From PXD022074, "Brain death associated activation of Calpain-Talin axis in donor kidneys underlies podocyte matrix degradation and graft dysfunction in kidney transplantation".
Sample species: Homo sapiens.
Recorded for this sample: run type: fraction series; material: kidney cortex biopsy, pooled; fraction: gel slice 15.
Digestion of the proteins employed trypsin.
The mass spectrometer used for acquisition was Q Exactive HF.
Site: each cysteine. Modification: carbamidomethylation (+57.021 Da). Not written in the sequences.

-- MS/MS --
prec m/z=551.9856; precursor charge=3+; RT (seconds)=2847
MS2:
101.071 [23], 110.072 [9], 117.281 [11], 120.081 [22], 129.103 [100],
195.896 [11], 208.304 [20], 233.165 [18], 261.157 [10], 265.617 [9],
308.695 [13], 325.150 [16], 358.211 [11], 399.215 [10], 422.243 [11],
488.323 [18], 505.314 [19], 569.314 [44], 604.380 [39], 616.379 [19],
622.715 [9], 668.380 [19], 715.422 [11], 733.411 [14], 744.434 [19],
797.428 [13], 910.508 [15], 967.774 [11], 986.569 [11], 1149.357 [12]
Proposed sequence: KVFLQQLEVFM[Oxidation]KK
Chance of being right: 99%
Alternative assignments: none
Modified residues: oxidation on M11
Elemental formula: C78H128N18O19S
Calculated mass: 1652.9324 Da
Precursor error: +1.6 ppm
Share of listed intensity explained: 68%
Cleavages seen: 7 of 12
From protein: Betaine--homocysteine S-methyltransferase 1 (BHMT, Q93088)
Position in protein: 139-151
Species: Homo sapiens
Measured neutral mass: 1652.935 Da
Order not shown by the fragments: K1-L4, M11-K13
Annotation:
mz,ion
422.243,y3+
569.314,y4+
668.380,y5+
797.428,y6+
399.215,y6++
910.508,y7+
488.323,b4+
616.379,b5+
308.695,b5++
986.569,b8+
129.103,y1-H2O+
505.314,y4-CH4SO+
604.380,y5-CH4SO+
358.211,b3-NH3+
101.071,immonium Q
120.081,immonium F